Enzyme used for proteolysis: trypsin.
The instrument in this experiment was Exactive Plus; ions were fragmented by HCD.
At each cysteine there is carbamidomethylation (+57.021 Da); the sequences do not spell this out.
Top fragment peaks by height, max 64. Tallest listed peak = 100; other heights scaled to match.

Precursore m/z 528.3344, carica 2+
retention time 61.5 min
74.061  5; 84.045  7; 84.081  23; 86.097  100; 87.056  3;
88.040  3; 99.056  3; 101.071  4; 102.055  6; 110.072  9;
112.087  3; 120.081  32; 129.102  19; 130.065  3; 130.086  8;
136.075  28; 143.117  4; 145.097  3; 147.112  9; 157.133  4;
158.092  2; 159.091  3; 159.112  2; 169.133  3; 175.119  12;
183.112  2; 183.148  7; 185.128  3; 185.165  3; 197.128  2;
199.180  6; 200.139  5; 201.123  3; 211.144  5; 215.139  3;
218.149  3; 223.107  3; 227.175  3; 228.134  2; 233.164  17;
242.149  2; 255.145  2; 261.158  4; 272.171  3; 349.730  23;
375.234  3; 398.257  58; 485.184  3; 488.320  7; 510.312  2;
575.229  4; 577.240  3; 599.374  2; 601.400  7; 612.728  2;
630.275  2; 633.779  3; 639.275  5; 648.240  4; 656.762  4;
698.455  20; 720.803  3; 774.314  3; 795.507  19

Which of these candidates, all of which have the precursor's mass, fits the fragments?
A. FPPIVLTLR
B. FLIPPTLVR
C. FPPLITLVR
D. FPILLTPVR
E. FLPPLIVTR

E
Matched fragment ions of the b and y series: 2 for A, 5 for B, 3 for C, 3 for D and 9 for E.

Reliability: 99%
Peak assignments: [(175.12, "y1"), (375.23, "y3"), (488.32, "y4"), (601.40, "y5"), (698.46, "y6"), (349.73, "y6++"), (795.51, "y7"), (398.26, "y7++"), (261.16, "b2"), (158.09, "y1-NH3"), (233.16, "a2"), (183.11, "int(VT-H2O)"), (183.15, "int(LP-CO)"), (199.18, "int(LI-CO)"), (201.12, "int(VT)"), (211.14, "int(LP)"), (227.18, "int(LI)"), (74.06, "imm T"), (86.10, "imm L/I"), (112.09, "imm R-NH3"), (120.08, "imm F")]